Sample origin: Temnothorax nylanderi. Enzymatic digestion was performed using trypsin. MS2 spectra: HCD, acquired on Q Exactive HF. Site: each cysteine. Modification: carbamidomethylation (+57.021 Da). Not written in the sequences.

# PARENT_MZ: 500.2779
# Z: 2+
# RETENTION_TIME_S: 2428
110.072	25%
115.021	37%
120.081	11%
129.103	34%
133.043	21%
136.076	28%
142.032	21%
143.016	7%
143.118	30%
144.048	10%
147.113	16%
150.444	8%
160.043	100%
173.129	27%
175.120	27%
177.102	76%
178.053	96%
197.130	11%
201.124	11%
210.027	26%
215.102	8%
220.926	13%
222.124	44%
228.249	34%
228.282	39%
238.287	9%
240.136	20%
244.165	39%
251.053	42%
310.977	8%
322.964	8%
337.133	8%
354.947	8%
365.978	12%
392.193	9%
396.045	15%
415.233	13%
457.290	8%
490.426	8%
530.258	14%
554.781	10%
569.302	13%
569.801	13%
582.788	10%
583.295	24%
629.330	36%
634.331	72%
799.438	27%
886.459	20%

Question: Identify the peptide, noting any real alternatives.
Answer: {"LSGIVDGNPK": "99%"}

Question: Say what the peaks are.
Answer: 129.103 (y1-18); 147.113 (y1); 173.129 (a2); 201.124 (b2); 240.136 (b3-18); 244.165 (y2); 415.233 (y4); 530.258 (y5); 629.330 (y6); 799.438 (y8); 886.459 (y9)